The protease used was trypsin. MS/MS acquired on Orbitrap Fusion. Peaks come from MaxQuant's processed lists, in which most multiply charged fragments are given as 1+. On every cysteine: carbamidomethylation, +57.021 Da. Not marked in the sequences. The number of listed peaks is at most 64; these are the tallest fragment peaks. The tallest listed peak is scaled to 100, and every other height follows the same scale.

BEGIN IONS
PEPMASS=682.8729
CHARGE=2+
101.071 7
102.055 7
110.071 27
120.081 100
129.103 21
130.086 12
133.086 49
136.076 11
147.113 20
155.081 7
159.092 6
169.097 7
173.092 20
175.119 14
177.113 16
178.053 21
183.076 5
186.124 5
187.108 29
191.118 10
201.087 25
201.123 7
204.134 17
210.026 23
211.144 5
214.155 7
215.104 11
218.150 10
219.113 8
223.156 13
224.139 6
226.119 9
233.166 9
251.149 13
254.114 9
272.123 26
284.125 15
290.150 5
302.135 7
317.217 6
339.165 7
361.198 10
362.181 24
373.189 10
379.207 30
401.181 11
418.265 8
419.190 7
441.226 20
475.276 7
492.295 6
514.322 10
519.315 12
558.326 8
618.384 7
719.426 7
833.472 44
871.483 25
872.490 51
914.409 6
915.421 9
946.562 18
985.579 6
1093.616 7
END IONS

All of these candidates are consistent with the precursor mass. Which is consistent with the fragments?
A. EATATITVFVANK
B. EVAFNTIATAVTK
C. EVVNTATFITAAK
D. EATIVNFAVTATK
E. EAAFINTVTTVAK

Candidate E: EAAFINTVTTVAK. b and y ion matches: 3 for A, 3 for B, 2 for C, 4 for D and 13 for E.

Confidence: secure
Ions assigned:
| m/z | ion |
|---|---|
| 147.113 | y1 |
| 218.150 | y2 |
| 317.217 | y3 |
| 418.265 | y4 |
| 519.315 | y5 |
| 618.384 | y6 |
| 719.426 | y7 |
| 833.472 | y8 |
| 946.562 | y9 |
| 1093.616 | y10 |
| 201.087 | b2 |
| 272.123 | b3 |
| 419.190 | b4 |
| 129.103 | y1-H2O |
| 130.086 | y1-NH3 |
| 201.123 | y2-NH3 |
| 183.076 | b2-H2O |
| 254.114 | b3-H2O |
| 401.181 | b4-H2O |
| 102.055 | a1 |
| 173.092 | a2 |
| 290.150 | internal AAF |
| 120.081 | F immonium |